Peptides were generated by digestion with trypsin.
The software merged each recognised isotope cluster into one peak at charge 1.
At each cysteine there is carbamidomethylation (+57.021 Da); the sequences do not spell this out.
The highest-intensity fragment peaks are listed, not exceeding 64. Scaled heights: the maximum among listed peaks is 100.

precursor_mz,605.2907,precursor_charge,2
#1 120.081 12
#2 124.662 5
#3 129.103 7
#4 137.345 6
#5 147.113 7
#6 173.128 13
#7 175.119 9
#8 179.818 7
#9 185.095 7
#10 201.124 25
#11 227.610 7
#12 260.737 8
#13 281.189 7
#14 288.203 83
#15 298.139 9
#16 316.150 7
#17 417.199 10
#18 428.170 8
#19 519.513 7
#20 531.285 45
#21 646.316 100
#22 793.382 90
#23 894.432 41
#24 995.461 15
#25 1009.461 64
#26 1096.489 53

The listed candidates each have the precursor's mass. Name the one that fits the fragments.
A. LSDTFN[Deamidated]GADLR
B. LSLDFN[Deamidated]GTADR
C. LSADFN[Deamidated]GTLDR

Option A.

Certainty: 0.99
Assignments: 646.32 y6; 793.38 y7; 288.20 y2; 1009.46 y9; 1096.49 y10; 531.29 y5; 894.43 y8; 201.12 b2; 173.13 a2; 120.08 imm F; 417.20 b4; 175.12 y1; 298.14 b3-H2O; 316.15 b3